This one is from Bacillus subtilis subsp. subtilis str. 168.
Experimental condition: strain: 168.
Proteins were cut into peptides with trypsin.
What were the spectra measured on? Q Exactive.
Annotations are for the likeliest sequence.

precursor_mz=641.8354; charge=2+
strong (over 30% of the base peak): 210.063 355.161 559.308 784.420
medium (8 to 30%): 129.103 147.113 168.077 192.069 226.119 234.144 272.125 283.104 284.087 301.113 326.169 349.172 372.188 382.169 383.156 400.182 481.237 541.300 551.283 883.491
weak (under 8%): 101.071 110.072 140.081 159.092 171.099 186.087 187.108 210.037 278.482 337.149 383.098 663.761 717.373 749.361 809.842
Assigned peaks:
147.113	y1
234.144	y2
349.172	y3
559.308	y5
784.420	y7
883.491	y8
186.087	b2
301.113	b3
400.182	b4
129.103	y1-H2O
541.300	y5-H2O
168.077	b2-H2O
283.104	b3-H2O
284.087	b3-NH3
382.169	b4-H2O
383.156	b4-NH3
481.237	b5-H2O
101.071	a1
372.188	a4
226.119	internal PQ
272.125	internal GDV
326.169	internal PLD
551.283	internal PQPLD
Suggested sequence: QGDVVPQPLDSK
Posterior probability: 0.99
Competing matches: none
Modified residues: none
Error: -0.2 ppm
Matched intensity: 73%
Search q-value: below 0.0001
From protein: NAD-dependent malic enzyme 1 (mleA, P54572)
Precursor neutral mass: 1281.656 Da
Stretches of unproven order: Q1-G2, P6-Q7, P8-L9